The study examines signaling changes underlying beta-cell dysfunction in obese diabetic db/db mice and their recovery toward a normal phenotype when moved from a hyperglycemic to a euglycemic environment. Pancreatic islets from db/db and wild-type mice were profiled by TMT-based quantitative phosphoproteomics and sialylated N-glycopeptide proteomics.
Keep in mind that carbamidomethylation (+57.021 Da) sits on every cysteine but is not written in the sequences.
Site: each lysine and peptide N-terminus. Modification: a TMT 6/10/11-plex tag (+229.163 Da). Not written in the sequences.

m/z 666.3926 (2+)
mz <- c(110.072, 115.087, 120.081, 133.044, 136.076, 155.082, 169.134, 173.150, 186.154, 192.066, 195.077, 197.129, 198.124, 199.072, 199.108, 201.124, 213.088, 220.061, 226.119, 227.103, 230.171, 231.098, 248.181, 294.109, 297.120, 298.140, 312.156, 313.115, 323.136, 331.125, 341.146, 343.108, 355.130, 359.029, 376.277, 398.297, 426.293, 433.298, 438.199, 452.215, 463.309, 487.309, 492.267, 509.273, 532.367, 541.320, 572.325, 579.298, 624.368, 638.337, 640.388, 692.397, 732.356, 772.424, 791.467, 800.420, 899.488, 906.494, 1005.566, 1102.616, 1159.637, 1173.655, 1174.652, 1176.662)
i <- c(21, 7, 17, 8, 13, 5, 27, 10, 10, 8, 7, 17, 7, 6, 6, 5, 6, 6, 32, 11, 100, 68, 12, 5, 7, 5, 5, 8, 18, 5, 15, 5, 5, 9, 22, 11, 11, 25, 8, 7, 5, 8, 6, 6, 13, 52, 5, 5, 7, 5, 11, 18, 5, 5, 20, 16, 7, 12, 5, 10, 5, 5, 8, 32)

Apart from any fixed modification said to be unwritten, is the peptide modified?
Modified: yes (deamidation on N3).

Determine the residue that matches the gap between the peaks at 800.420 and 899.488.
Observed 99.068, residue mass 99.068, matched to valine (V).

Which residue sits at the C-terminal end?
K, lysine.

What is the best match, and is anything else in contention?
* PVN[+0.9840]VCVGK | very high, 99%

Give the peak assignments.
133.044: immonium C(cam)
230.171: whole tag
376.277: y1
398.297: a2
426.293: b2
433.298: y2
532.367: y3
541.320: b3
640.388: b4
692.397: y4
772.424: a5
791.467: y5
800.420: b5
899.488: b6
906.494: y6
1005.566: y7

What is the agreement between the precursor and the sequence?
By calculation the m/z is 666.3915, which means an error of +1.6 ppm.

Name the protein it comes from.
Alpha-1,2-mannosyltransferase ALG9 (Alg9, Q8VDI9), residues 463 to 470.

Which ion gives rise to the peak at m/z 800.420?
Assignment for m/z 800.420: b5, i.e. the first 5 residues (PVNVC), charge 1+.

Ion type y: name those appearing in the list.
y1, y2, y3, y4, y5, y6 and y7.